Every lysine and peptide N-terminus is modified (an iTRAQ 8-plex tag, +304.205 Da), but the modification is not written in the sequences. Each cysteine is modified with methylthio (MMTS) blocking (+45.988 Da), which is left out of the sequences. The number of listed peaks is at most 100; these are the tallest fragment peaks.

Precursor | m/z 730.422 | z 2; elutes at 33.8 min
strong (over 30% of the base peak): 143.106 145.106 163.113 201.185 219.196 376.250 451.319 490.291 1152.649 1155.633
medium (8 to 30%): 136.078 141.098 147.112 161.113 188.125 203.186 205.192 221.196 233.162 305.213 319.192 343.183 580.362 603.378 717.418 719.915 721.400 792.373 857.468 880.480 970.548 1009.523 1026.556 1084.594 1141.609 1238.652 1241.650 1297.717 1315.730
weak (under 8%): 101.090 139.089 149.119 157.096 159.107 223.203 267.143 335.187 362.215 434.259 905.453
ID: ANINYEK
How sure: 99%
Modifications: only the fixed ones
Elemental formula: C51[13C]14H106N16[15N]2O19
Monoisotopic mass: 1458.8292 Da
Backbone bonds with an ion: 6 of 6
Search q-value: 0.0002
Order taken from the database: none
Ions assigned:
451.319	y_1
490.291	b_2
376.250	b_1
305.213	whole tag
717.418	b_4
603.378	b_3
1009.523	b_6
1084.594	y_6
857.468	y_4
880.480	b_5
580.362	y_2
136.078	immonium Y
970.548	y_5

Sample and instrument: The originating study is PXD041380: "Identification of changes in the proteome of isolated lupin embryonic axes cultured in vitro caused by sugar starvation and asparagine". The study covers Lupinus albus and Lupinus mutabilis. Axes ground in liquid nitrogen, Tris buffer extraction, TCA/acetone precipitation, FASP digestion, iTRAQ 8plex labelling, pooled, high-pH reversed-phase fractionation (25 fractions), LC-MS/MS on Q Exactive. The protease here was trypsin. Spectra were acquired on Q Exactive.